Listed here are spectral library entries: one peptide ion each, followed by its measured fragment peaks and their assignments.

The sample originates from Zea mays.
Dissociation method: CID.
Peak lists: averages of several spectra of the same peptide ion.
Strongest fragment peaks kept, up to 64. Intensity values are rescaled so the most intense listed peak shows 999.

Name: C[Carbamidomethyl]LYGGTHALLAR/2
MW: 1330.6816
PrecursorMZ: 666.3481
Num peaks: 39
246.1222 424 a2
248.1210 82
274.1161 182 b2
359.2348 88 y3
409.1821 91 a3
437.1767 171 b3
448.2524 103 y9^2
472.3170 149 y4
494.2012 69 b4
529.7809 427 y10^2
543.3503 311 y5
555.3033 40
586.3230 131 y11^2
587.2456 64
624.2699 78
634.2535 36 b6-H2O
635.3247 51
649.3201 44
657.3345 260 precursor-H2O^2
657.8278 254 precursor-NH3^2
672.3374 64
680.4093 329 y6
681.3361 106
761.3301 58 a7
780.3981 138
781.4558 231 y7
789.3275 65 b7
838.4782 393 y8
877.4952 26 y9-H2O
879.4810 60
884.4458 55
895.4979 999 y9
936.4879 145
973.4449 59 b9
1007.5182 52
1042.5424 65
1058.5566 978 y10
1086.5331 27 b10
1172.6656 39
Confidence: high

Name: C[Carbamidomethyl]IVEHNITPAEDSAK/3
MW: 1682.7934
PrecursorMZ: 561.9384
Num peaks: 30
359.1660 159 y7^2
411.1946 60
419.7094 124
433.7070 161 b7^2
479.2512 38 internal IVEH
480.2106 80 internal VEHN
484.2262 143 b8^2
543.2354 66
549.2476 35 y5
565.3057 51
620.2817 216 y6
630.2602 79
639.2883 143 b5
654.2599 60
676.3289 116
684.3583 29
694.3406 121
695.3264 67
699.3184 115 y7-H2O
705.8345 382 y13^2
717.3282 999 y7
753.3138 210 b6
762.8779 47
775.3693 29
818.3741 261 y8
866.4075 149 b7
931.4585 72 y9
950.4438 41 b8-NH3
967.4816 43 b8
1045.4846 79 y10
Confidence: high

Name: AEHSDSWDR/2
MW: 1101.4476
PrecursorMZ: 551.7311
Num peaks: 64
225.0916 32 internal HS
255.1004 14
267.1038 50 internal EH
290.1406 21 y2
292.0964 13
295.0955 29
320.1286 40 b3-H2O
338.1404 162 b3
340.1202 29 internal HSD
345.2086 22
361.1489 16
380.1495 14
397.1788 19 a4
409.1389 13
417.7019 12
425.1721 63 b4
442.6796 120 y7-H2O^2
451.6846 676 y7^2
453.1936 21
456.6802 21
459.1908 20 y3-NH3
476.2189 55 y3
498.1931 37
507.1995 115 y8-H2O^2
516.2054 163 y8^2
521.1990 33
522.1900 25 b5-H2O
525.1965 13
533.7106 45
534.2039 124
540.1980 72 b5
542.7164 169 precursor-H2O^2
563.2496 234 y4
585.2341 13
609.2136 12 b6-H2O
613.3205 64
614.3319 16
627.2285 31 b6
637.2477 18
661.2500 33 y5-NH3
678.2762 330 y5
723.2829 18
728.2518 61
747.2950 75 y6-H2O
765.3046 999 y6
775.2879 52
776.3321 21
785.3067 14 a7
799.2702 16
813.3047 22 b7
824.3231 17
853.3950 40
884.3517 26 y7-H2O
885.3444 30 y7-NH3
890.3821 41
902.3628 292 y7
910.3194 17 b8-H2O
928.3278 80 b8
940.4349 23
946.3388 12
967.4264 35
1013.3939 13 y8-H2O
1031.4189 24
1032.3998 15
Confidence: high

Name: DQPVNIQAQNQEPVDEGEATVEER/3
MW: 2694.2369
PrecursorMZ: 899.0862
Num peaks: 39
244.0882 133 b2
433.1947 202 y3
440.2085 257 b4
532.2639 156 y4
554.2422 193 b5
561.7631 302
571.2377 247
618.7899 282
633.3096 190 y5
639.3406 106 a6
665.7984 999 y12^2
667.3269 592 b6
669.3200 120
683.8153 226
704.3495 326 y6
730.3186 272 y13^2
781.3768 156
795.3856 490 b7
833.3853 233 y7
849.3892 130 b8-NH3
851.3725 251 y15^2
866.4245 359 b8
890.4065 417 y8
893.3986 138 precursor-NH3^3
901.3810 191
915.8997 164
926.4211 78
951.4156 351
977.4605 213 b9-NH3
994.4781 144 b9
1015.4433 212
1019.4528 263 y9
1083.4756 82
1128.5046 153 y20^2
1134.4790 240 y10
1236.5701 102 b11
1330.5865 383 y12
1332.6045 188
1365.6230 181 b12
Confidence: high